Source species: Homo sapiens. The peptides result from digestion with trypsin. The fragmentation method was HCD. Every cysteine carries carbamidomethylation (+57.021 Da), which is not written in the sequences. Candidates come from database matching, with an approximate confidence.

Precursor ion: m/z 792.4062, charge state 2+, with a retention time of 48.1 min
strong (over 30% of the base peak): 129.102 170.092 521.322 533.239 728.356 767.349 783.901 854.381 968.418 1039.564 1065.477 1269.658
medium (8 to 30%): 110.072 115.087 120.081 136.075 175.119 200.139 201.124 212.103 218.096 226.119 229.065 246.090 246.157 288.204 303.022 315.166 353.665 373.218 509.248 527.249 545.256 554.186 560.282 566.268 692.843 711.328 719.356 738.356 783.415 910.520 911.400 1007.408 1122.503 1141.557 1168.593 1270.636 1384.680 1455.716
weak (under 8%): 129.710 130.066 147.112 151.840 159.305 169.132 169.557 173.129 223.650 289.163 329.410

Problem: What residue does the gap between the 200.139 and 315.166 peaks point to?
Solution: The observed gap, 115.027, agrees with the residue mass of aspartate (D), 115.027.

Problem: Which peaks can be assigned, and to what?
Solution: 147.112 [y1] | 521.322 [y4] | 910.520 [y7] | 1039.564 [y8] | 1168.593 [y9] | 1269.658 [y10] | 1384.680 [y11] | 692.843 [y11^2] | 1455.716 [y12] | 728.356 [y12^2] | 200.139 [b2] | 315.166 [b3] | 545.256 [b5] | 719.356 [b12^2] | 129.102 [y1-H2O] | 527.249 [b5-H2O] | 783.415 [p-H2O^2] | 783.901 [p-NH3^2] | 120.081 [imm(F)]

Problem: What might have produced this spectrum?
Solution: KADTEEEFLAFRK
Posterior probability: 0.99
Other contenders: none close